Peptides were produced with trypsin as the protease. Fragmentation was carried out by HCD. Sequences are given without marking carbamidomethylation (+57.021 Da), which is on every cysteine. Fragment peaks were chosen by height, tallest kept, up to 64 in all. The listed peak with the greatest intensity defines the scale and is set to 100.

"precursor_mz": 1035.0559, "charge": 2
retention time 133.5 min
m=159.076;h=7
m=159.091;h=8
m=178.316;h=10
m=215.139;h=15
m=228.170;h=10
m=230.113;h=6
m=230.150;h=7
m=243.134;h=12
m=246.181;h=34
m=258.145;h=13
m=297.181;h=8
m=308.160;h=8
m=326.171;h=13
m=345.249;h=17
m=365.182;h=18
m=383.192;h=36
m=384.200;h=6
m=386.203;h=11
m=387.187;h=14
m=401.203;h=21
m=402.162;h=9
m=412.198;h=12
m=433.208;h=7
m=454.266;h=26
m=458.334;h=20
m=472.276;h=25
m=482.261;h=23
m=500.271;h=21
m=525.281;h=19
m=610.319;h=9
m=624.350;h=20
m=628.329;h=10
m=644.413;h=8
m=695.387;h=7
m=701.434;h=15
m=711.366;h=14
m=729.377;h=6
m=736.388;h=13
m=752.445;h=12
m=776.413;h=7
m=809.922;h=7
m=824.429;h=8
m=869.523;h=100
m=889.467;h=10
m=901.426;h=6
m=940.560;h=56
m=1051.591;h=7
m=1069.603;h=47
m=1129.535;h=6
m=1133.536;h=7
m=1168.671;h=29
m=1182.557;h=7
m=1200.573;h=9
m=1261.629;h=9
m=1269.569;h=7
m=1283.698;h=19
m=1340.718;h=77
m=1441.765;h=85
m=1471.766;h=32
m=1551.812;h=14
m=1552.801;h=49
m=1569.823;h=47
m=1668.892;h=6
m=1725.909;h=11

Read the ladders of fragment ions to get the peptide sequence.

The precursor has m/z 1035.0559 and charge 2+, which gives a neutral mass of 2068.097 Da.

The y ions, taken from the C-terminus, build up from water plus a proton (19.018):
y2 246.181: +227.163 = a gap (could be K + V, in either order)
y3 345.249: +99.068 = V
y4 458.334: +113.085 = L/I
y5 644.413: +186.079 = W
y6 701.434: +57.021 = G
y8 869.523: +168.089 = a gap (could be A + P, in either order)
y9 940.560: +71.037 = A
y10 1069.603: +129.043 = E
y11 1168.671: +99.068 = V
y12 1283.698: +115.027 = D
y13 1340.718: +57.020 = G
y14 1441.765: +101.047 = T
y15 1569.823: +128.058 = Q
y16 1668.892: +99.069 = V
y17 1725.909: +57.017 = G
MH+ minus the last y ion: 343.20 = an open gap

Here is the b series, read from the N-terminus and starting from a proton (1.007):
b2 243.134: +242.127 = a gap (could be E + L/I, or K + N, in either order)
b4 401.203: +158.069 = a gap (could be A + S, or G + T, in either order)
b5 500.271: +99.068 = V
b6 628.329: +128.058 = Q
b7 729.377: +101.048 = T
b9 901.426: +172.049 = a gap (could be D + G, in either order)
b11 1129.535: +228.109 = a gap (could be D + L/I, or E + V, or M + P, in either order)
b12 1200.573: +71.038 = A

Between the cleavages of b 243.134 and y 1725.909, by the precursor mass: 101.07 = T

The steps fix [242.127 Da]TGVQTGDVEA[168.089 Da]GWLV[227.163 Da], where a mass stands for residues that they leave open. L = Leu or Ile.

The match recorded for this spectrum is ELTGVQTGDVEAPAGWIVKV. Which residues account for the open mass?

- EL: calculated 242.127, observed 242.127
- PA: calculated 168.090, observed 168.089
- KV: calculated 227.163, observed 227.163
Its calculated mass is 2068.084 Da, and the precursor gives 2068.097.

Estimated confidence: strong
Marked peaks: internal TG at 159.076, imm. W at 159.091, a2 at 215.139, y2-H2O at 228.170, internal QT at 230.113, b2 at 243.134, y2 at 246.181, internal TGV at 258.145, b3-H2O at 326.171, y3 at 345.249, b4-H2O at 383.192, internal TGVQ at 386.203, b4 at 401.203, internal QTGD at 402.162, internal PAGW at 412.198, y4 at 458.334, a5 at 472.276, b5-H2O at 482.261, b5 at 500.271, internal PAGWI at 525.281, b6-H2O at 610.319, internal PAGWIV at 624.350, b6 at 628.329, y5 at 644.413, y6 at 701.434, b7-H2O at 711.366, b7 at 729.377, y15-H2O(2+) at 776.413, y8 at 869.523, b9 at 901.426, y9 at 940.560, y10-H2O at 1051.591, y10 at 1069.603, b11 at 1129.535, y11 at 1168.671, b12-H2O at 1182.557, b12 at 1200.573, y12 at 1283.698, y13 at 1340.718, y14 at 1441.765, y15-H2O at 1551.812, y15-NH3 at 1552.801, y15 at 1569.823, y16 at 1668.892, y17 at 1725.909